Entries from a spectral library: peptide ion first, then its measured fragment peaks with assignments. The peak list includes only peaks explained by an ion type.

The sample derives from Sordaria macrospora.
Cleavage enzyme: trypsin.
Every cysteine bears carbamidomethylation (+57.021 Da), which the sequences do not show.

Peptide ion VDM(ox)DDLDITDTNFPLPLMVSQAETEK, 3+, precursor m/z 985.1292
[211.1438, 148] [internal PL] [217.0815, 20] [internal TD] [263.0700, 24] [internal DM(ox)] [342.1838, 60] [internal PLM] [362.1378, 14] [b(3)] [377.2025, 33] [y(3)]
[378.0958, 32] [internal DM(ox)D] [421.2805, 17] [internal PLPL] [432.1710, 20] [internal TDTN] [441.2538, 30] [internal PLMV] [477.1621, 18] [b(4)] [493.1214, 37] [internal DM(ox)DD]
[506.2440, 29] [y(4)] [574.1801, 20] [b(5)-H2O] [577.2816, 46] [y(5)] [592.1920, 41] [b(5)] [641.2720, 15] [b(6)-CH4SO] [651.3843, 15] [internal PLPLMV]
[756.3085, 33] [b(7)-CH4SO] [792.3716, 260] [y(7)] [802.2939, 44] [b(7)-H2O] [820.3014, 135] [b(7)] [891.4404, 180] [y(8)] [915.3765, 18] [b(8)-H2O]
[933.3870, 117] [b(8)] [1016.4154, 16] [b(9)-H2O] [1022.4813, 270] [y(9)] [1034.4305, 37] [b(9)] [1135.5696, 62] [y(10)] [1149.4474, 23] [b(10)]
[1232.6208, 999] [y(11)] [1250.5002, 14] [b(11)] [1345.6963, 55] [y(12)] [1364.5421, 47] [b(12)] [1442.7517, 602] [y(13)] [1494.5972, 25] [b(13)-NH3]
[1511.6173, 78] [b(13)] [1589.8071, 32] [y(14)]
How sure: 99%

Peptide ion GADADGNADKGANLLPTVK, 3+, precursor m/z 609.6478
[129.0663, 472] [b(2)] [129.1025, 497] [y(1)-H2O] [130.0864, 83] [y(1)-NH3] [147.1126, 195] [y(1)] [244.0930, 684] [b(3)] [246.1818, 123] [y(2)]
[280.1664, 90] [internal PTV-H2O] [287.0986, 45] [internal DGN] [298.1773, 55] [internal PTV] [302.0989, 85] [internal DAD] [341.2190, 80] [internal NLL] [347.2284, 75] [y(3)]
[426.2723, 144] [y(4)-H2O] [444.2821, 999] [y(4)] [557.3676, 210] [y(5)] [578.3429, 50] [y(11)(2+)] [699.3941, 121] [y(14)(2+)] [756.9019, 140] [y(15)(2+)]
[784.4828, 92] [y(7)] [841.4280, 52] [y(17)-NH3(2+)] [912.5554, 362] [y(9)] [1040.6447, 60] [y(10)] [1380.7494, 73] [y(14)-NH3] [1495.7855, 63] [y(15)-NH3]
How sure: 99%

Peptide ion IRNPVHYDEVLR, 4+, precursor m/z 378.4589
[112.0875, 13] [immonium R-NH3] [136.0759, 171] [immonium Y] [158.0925, 57] [y(1)-NH3] [169.1347, 11] [internal PV-CO] [175.1190, 338] [y(1)] [197.1285, 34] [internal PV]
[237.1348, 23] [internal VH] [253.1651, 85] [b(2)-NH3] [270.1933, 61] [b(2)] [271.1765, 95] [y(2)-NH3] [273.1341, 13] [internal HY-CO] [279.0977, 44] [internal YD]
[288.2027, 999] [y(2)] [301.1301, 29] [internal HY] [334.1851, 16] [internal PVH] [359.2112, 126] [b(6)(2+)] [367.2090, 12] [b(3)-NH3] [384.2341, 136] [b(3)]
[387.2711, 157] [y(3)] [416.1558, 59] [internal HYD] [440.7451, 15] [b(7)(2+)] [457.2308, 13] [y(7)-H2O(2+)] [466.2353, 13] [y(7)(2+)] [467.2726, 22] [internal RNPV]
[489.7430, 18] [b(8)-NH3(2+)] [516.3144, 40] [y(4)] [545.1987, 37] [internal HYDE] [552.3629, 86] [a(5)] [562.7758, 92] [b(9)(2+)] [580.3558, 329] [b(5)]
[612.2802, 13] [internal PVHYD] [613.3262, 15] [y(5)-H2O] [631.3391, 49] [y(5)] [717.4161, 115] [b(6)] [794.3978, 53] [y(6)]
How sure: 99%

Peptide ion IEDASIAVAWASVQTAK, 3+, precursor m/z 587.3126
[129.1020, 80] [y(1)-H2O] [147.1128, 111] [y(1)] [159.0914, 999] [immonium W] [201.1223, 66] [y(2)-NH3] [215.1385, 157] [a(2)] [218.1497, 74] [y(2)]
[243.1331, 130] [b(2)] [258.1237, 196] [internal AW] [274.1030, 62] [internal DAS] [319.1981, 169] [y(3)] [358.1623, 42] [b(3)] [429.2501, 51] [y(4)-H2O]
[430.2281, 77] [y(4)-NH3] [437.2242, 76] [y(8)-NH3(2+)] [447.2555, 151] [y(4)] [498.2161, 166] [b(5)-H2O] [516.2292, 89] [b(5)] [546.3263, 149] [y(5)]
[611.3049, 144] [b(6)-H2O] [629.3105, 95] [b(6)] [633.3561, 800] [y(6)] [672.3583, 35] [a(7)] [682.3375, 193] [b(7)-H2O] [700.3512, 241] [b(7)]
[704.3939, 898] [y(7)] [799.4138, 56] [b(8)] [852.4382, 47] [b(9)-H2O] [872.4553, 41] [y(8)-H2O] [890.4716, 661] [y(8)] [961.5054, 403] [y(9)]
[1060.5798, 67] [y(10)]
How sure: 99%

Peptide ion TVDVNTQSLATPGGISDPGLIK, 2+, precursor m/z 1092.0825
[155.0805, 15] [internal PG] [173.1279, 48] [a(2)] [187.1073, 27] [internal VD-CO] [201.1232, 38] [b(2)] [215.1028, 33] [internal VD] [260.1967, 31] [y(2)]
[268.1650, 43] [internal PGL] [298.1402, 15] [b(3)-H2O] [316.1497, 177] [b(3)] [329.1440, 22] [internal DVN] [381.2490, 44] [internal PGLI] [387.2220, 28] [a(4)]
[415.2177, 35] [b(4)] [430.1910, 49] [internal DVNT] [431.1891, 57] [internal NTQS] [511.2496, 15] [b(5)-H2O] [527.2487, 110] [internal PGGISD] [527.3535, 999] [y(5)]
[529.2627, 34] [b(5)] [612.2968, 53] [b(6)-H2O] [630.3082, 34] [b(6)] [642.3850, 18] [y(6)] [729.4083, 64] [y(7)] [740.3494, 28] [b(7)-H2O]
[741.3378, 35] [b(7)-NH3] [758.3638, 19] [b(7)] [827.3843, 16] [b(8)-H2O] [828.3723, 23] [b(8)-NH3] [940.4695, 25] [b(9)-H2O] [941.4601, 20] [b(9)-NH3]
[956.5416, 33] [y(10)] [1011.5073, 21] [b(10)-H2O] [1035.5812, 14] [y(11)-H2O] [1053.5944, 829] [y(11)] [1154.6416, 247] [y(12)] [1225.6819, 162] [y(13)]
[1226.6748, 220] [y(13) 13C] [1338.7627, 103] [y(14)] [1425.7959, 78] [y(15)]
How sure: 99%

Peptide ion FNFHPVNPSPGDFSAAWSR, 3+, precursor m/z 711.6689
[155.0812, 18] [internal PG] [157.0972, 37] [internal PS-CO] [159.0920, 11] [immonium W] [167.0810, 12] [internal PS-H2O] [169.1333, 14] [internal PV-CO] [175.1188, 25] [y(1)]
[185.0918, 20] [internal PS] [197.1284, 17] [internal PV] [262.1192, 19] [b(2)] [262.1519, 21] [y(2)] [270.1082, 87] [internal PGD] [311.1708, 35] [internal PVN]
[409.1851, 11] [b(3)] [417.1770, 20] [internal PGDF] [448.2303, 44] [y(3)] [495.2574, 11] [internal PVNPS] [518.2523, 43] [a(4)] [519.2651, 75] [y(4)]
[546.2453, 91] [b(4)] [590.3035, 83] [y(5)] [643.3036, 16] [b(5)] [677.3360, 143] [y(6)] [714.3706, 19] [a(6)] [742.3700, 43] [b(6)]
[824.4035, 171] [y(7)] [828.4094, 41] [a(7)] [839.3857, 36] [b(7)-NH3] [856.4093, 421] [b(7)] [939.4315, 82] [y(8)] [953.4663, 38] [b(8)]
[978.4413, 30] [y(9)-H2O] [996.4558, 148] [y(9)] [1022.4778, 59] [b(9)-H2O] [1040.4933, 70] [b(9)] [1075.4889, 43] [y(10)-H2O] [1093.5107, 999] [y(10)]
[1180.5306, 17] [y(11)]
How sure: 99%